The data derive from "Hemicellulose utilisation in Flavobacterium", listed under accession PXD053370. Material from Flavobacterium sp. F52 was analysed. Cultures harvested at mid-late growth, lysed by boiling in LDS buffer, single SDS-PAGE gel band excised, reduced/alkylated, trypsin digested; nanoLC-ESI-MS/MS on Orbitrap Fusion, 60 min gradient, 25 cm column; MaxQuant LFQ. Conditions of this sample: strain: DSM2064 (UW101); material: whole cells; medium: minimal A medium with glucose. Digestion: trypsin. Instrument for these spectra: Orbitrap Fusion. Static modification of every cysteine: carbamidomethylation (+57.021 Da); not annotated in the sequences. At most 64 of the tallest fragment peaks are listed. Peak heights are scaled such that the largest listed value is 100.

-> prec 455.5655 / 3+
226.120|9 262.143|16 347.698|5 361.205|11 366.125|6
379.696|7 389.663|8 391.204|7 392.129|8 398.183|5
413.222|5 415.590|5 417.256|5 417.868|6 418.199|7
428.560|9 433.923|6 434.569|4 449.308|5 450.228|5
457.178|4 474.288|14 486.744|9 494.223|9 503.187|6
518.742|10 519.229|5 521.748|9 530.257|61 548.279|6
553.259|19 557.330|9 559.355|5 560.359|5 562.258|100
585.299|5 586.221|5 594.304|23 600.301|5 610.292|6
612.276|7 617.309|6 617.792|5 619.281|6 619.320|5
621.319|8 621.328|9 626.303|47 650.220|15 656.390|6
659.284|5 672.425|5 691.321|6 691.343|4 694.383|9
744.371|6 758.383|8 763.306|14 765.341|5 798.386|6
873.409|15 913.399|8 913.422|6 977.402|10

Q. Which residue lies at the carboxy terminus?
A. That is lysine (K).

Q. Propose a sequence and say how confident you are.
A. LKSYDHM(ox)LVDK (confidence 0.99)

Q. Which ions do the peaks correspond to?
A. 562.258 y9++; 530.257 y9-CH4SO++; 626.303 y10++; 594.304 y10-CH4SO++; 553.259 y9-H2O++; 262.143 y2; 873.409 y7; 474.288 y4; 361.205 y3; 518.742 y8++; 694.383 y6-CH4SO; 486.744 y8-CH4SO++; 494.223 internal KSYD; 557.330 y5-CH4SO; 621.328 y5; 758.383 y6; 379.696 y6++; 744.371 b6; 617.309 y10-H2O++; 503.187 internal SYDH; 347.698 y6-CH4SO++; 398.183 internal HM(ox)L; 617.792 y10-NH3++

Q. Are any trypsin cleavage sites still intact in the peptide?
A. Yes, 1; the enzyme did not cut after K2.

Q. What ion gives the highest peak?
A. The peak at m/z 562.258 is the ion y9++, which here means the last 9 residues (SYDHMLVDK), charge 2+.